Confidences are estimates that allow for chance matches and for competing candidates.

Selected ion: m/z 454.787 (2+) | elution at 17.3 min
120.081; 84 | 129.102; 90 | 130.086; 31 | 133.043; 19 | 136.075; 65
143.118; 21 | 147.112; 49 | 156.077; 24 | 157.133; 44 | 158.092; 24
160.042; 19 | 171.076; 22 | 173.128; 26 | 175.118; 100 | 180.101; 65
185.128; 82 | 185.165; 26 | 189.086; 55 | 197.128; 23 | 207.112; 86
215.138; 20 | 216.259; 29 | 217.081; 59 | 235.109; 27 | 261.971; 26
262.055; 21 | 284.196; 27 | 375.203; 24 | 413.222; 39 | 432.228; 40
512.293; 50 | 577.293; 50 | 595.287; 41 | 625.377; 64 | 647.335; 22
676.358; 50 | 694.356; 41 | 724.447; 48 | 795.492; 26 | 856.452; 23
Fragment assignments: 157.133 [a(2)] | 158.092 [y(1)-NH3] | 175.118 [y(1)] | 185.128 [b(2)] | 284.196 [b(3)] | 413.222 [y(3)] | 512.293 [y(4)] | 625.377 [y(5)] | 724.447 [y(6)]
Peptide matches: {"IAVLVTHR": "very high, 99%"}
PTMs: none
Formula: C41H73N13O10
Matched intensity: 28%
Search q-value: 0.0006
Observed mass: 907.559 Da

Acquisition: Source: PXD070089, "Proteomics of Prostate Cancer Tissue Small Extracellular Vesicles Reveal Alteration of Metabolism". The sample derives from Mus musculus. Sample details: material: prostate tissue small extracellular vesicles; extract: ultracentrifugation with iodixanol density cushion. Proteolysis was carried out with trypsin. Acquisition details: instrument Q Exactive HF, fragmentation HCD.